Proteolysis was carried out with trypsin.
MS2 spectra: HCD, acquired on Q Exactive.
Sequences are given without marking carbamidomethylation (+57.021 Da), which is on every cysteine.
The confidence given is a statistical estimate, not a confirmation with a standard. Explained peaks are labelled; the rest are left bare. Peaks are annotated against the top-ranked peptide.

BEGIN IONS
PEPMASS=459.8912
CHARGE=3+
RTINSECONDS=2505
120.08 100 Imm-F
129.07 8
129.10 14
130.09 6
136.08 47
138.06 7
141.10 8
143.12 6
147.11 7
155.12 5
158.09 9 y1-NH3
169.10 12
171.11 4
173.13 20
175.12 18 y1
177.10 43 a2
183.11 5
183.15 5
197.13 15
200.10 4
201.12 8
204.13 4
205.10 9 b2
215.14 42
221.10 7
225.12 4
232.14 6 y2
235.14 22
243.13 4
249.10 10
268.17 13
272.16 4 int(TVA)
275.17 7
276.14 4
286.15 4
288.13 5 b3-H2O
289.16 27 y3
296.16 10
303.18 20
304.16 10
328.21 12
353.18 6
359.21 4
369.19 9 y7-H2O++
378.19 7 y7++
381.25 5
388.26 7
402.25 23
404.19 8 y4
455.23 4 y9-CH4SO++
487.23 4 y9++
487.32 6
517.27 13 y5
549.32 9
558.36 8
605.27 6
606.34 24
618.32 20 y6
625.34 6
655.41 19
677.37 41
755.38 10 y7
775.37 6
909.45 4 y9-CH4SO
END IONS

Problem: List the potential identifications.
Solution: GFTVAM[Oxidation]HTLDGGR (confidence 0.99)

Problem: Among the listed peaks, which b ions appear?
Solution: b2.